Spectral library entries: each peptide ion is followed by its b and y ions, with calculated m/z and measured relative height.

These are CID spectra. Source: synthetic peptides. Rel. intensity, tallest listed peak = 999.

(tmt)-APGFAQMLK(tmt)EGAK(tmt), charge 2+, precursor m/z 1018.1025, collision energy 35
301.207	30	b1
376.276	40	y1
447.313	10	y2
455.282	10	b3
504.334	60	y3
602.350	30	b4
633.377	60	y4
673.387	30	b5
681.913	10	y8++
701.918	20	b9++
717.431	20	y9++
766.439	30	b10++
790.965	40	y10++
794.950	10	b11++
801.446	50	b6
830.468	40	b12++
868.003	999	y12++
932.486	50	b7
990.635	140	y5
1045.570	40	b8
1103.719	60	y6
1234.759	50	y7
1362.818	30	y8
1402.828	30	b9
1433.855	40	y9
1531.871	50	b10
1580.923	20	y10
1659.929	30	b12
1734.998	140	y12

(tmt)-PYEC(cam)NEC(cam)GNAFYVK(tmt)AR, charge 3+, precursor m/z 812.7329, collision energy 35
433.276	71	y5++
490.286	214	b2
506.811	143	y6++
542.329	71	y7++
599.351	143	y8++
603.414	285	y3
619.329	571	b3
627.861	214	y9++
702.482	285	y4
707.877	642	y10++
772.398	285	y11++
779.360	999	b4
829.420	143	y12++
865.546	357	y5
893.402	285	b5
909.435	714	y13++
973.956	285	y14++
1012.614	285	y6
1022.445	428	b6
1055.488	214	y15++
1083.651	143	y7
1096.021	357	b14++
1131.540	856	b15++
1182.476	143	b7
1239.497	71	b8
1254.716	143	y9
1353.540	143	b9
1424.577	71	b10

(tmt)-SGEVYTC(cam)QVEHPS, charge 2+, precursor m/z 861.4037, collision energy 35
340.162	20	y3
469.204	10	y4
503.266	60	b3
568.273	20	y5
602.335	120	b4
760.356	999	b11++
765.398	140	b5
808.882	190	b12++
866.446	60	b6
957.409	20	y8
1026.476	50	b7
1120.473	30	y9
1154.535	130	b8
1219.541	20	y10
1253.603	170	b9
1382.646	490	b10
1519.705	60	b11

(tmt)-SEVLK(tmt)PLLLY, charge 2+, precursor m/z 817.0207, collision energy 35
317.202	20	b1
446.245	120	b2
508.331	340	b5++
545.313	100	b3
556.858	70	b6++
613.400	569	b7++
618.386	70	y5
658.397	130	b4
658.923	30	y9++
669.942	999	b8++
726.484	739	b9++
975.644	110	y6
1015.655	210	b5
1088.728	60	y7
1187.797	50	y8
1225.792	10	b7
1316.839	10	y9

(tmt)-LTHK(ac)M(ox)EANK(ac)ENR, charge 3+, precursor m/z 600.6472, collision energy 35
175.119	20	y1
289.162	230	y2
291.184	30	b3++
343.254	150	b1
376.237	809	b4++
387.199	10	y6++
418.204	460	y3
444.302	240	b2
449.755	619	b5++
514.276	649	b6++
525.238	60	y8++
549.794	420	b7++
581.361	999	b3
588.310	340	y4
606.816	60	b8++
610.290	190	y9++
678.820	50	y10++
691.869	290	b9++
702.353	599	y5
751.466	130	b4
756.390	460	b10++
773.390	559	y6
813.411	150	b11++
898.502	20	b5
902.433	669	y7
1027.544	10	b6
1049.468	290	y8
1098.582	20	b7